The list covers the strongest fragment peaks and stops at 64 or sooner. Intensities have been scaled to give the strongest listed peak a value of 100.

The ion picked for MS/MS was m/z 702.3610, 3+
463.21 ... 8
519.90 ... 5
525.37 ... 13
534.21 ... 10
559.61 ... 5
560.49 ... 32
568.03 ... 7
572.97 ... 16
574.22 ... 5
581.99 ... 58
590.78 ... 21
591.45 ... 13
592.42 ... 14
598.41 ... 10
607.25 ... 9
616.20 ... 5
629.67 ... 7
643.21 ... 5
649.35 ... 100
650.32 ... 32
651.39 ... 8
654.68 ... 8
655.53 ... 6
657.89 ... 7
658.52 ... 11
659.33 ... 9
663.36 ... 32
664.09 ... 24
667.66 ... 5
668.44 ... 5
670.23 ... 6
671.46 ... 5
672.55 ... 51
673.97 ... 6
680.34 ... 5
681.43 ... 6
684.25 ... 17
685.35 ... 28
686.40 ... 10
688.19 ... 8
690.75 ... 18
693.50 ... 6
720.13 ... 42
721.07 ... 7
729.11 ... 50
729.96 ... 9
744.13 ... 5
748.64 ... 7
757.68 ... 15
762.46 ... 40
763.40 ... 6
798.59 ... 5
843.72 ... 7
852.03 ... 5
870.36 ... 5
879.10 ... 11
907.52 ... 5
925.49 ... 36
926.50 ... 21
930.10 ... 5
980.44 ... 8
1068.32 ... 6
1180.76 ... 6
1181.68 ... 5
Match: SINFHQAPATIYLGN[Deamidated]GATTK [likely, 80%]
Measured neutral mass: 2104.061 Da
Peak annotations:
* 649.35 = y7
* 581.99 = b11-H2O++
* 672.55 = b12++
* 729.11 = b13++
* 720.13 = b13-H2O++
* 762.46 = y8
* 925.49 = y9
* 663.36 = b12-H2O++
* 650.32 = y7 13C
* 590.78 = b11++
* 926.50 = y9 13C
* 757.68 = b14++
* 592.42 = y6
* 525.37 = b10-H2O++
* 879.10 = b17++
* 534.21 = b10++
* 654.68 = y13++
* 1180.76 = b11
* 763.40 = y8 13C
* 519.90 = y10++
* 1181.68 = b11 13C
* 907.52 = y9-H2O
* 574.22 = y6-H2O
* 798.59 = b7

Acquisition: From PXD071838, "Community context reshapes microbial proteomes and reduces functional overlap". The proteins had been digested by trypsin. Peptide fragmentation: CID. MS2 resolution: low (0.5 m/z tolerance).